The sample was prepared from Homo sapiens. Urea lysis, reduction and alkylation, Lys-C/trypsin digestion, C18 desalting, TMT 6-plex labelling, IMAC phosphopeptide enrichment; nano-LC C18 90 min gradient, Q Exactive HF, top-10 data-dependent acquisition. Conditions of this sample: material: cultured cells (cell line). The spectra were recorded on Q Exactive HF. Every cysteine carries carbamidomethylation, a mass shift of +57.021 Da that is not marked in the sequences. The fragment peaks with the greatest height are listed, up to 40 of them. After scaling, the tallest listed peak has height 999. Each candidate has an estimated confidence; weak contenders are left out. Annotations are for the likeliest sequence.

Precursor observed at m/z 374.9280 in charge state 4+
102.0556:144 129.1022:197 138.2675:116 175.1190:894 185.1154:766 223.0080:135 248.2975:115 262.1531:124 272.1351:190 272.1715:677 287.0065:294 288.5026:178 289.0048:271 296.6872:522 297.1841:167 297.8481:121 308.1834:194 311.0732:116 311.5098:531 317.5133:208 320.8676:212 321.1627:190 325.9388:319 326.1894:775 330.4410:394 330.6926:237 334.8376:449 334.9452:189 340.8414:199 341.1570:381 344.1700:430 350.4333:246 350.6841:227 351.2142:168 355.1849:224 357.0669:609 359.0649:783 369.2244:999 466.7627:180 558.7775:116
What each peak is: y1 at 175.1190, y2 at 272.1715, y3 at 369.2244, y3++ at 185.1154, b2 at 272.1351, b7+++ at 321.1627, y3-H2O at 351.2142, b3-H3PO4 at 341.1570, p-H3PO4++++ at 350.4333, p-H3PO4++++ 13C at 350.6841
Putative peptide: DRS[Phospho]PLRRS[Phospho]PPR
Confidence: secure
Other contenders: -
Modifications: phosphorylation on S3 and phosphorylation on S8; Molecular formula: C55H99N23O22P2; Matched intensity: 36%; Backbone bonds with an ion: 5 of 10; Neutral mass: 1495.683 Da; Residues the ladder does not order: D1-R2, S3-R7